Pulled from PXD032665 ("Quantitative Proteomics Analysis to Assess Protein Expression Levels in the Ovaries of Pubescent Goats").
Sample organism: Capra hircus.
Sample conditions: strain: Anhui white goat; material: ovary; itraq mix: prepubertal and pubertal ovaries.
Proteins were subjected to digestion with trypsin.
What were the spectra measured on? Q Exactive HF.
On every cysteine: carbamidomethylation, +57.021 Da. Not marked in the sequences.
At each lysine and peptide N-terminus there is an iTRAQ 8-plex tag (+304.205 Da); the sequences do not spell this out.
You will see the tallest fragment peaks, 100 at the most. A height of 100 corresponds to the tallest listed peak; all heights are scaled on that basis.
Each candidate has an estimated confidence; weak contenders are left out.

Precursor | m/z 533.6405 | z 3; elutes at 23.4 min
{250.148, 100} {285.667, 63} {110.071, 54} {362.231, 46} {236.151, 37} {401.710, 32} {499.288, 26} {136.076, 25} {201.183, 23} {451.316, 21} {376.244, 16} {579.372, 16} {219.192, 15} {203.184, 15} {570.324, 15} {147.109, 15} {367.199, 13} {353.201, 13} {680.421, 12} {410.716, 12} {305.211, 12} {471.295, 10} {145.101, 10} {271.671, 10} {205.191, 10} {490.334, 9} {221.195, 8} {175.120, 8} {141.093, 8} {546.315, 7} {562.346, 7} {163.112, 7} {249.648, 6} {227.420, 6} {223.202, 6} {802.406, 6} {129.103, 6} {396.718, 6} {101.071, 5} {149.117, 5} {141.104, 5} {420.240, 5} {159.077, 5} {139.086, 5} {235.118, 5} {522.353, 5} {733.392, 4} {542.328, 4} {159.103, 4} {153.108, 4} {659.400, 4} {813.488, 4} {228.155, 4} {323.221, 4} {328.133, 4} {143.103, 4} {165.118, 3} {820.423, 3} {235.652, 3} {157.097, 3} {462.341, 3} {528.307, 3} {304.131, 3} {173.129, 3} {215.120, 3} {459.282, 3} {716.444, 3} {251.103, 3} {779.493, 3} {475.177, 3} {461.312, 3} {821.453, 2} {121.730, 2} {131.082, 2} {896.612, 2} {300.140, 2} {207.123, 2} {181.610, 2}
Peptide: GHAYSVTGAK
Probability correct: 0.99
Mods: only the fixed ones
Calculated monoisotopic mass: 1597.9038 Da
Cleavages seen: 9 of 9
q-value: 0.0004
Assignments:
| m/z | ion |
|---|---|
| 451.316 | y1 |
| 522.353 | y2 |
| 579.372 | y3 |
| 680.421 | y4 |
| 779.493 | y5 |
| 362.231 | b1 |
| 499.288 | b2 |
| 250.148 | b2(2+) |
| 570.324 | b3 |
| 285.667 | b3(2+) |
| 733.392 | b4 |
| 367.199 | b4(2+) |
| 820.423 | b5 |
| 410.716 | b5(2+) |
| 562.346 | y3-NH3 |
| 802.406 | b5-H2O |
| 401.710 | b5-H2O(2+) |
| 471.295 | a2 |
| 542.328 | a3 |
| 131.082 | TG-CO internal |
| 159.077 | TG internal |
| 251.103 | YS internal |
| 110.071 | immonium H |
| 136.076 | immonium Y |
| 305.211 | cleaved tag |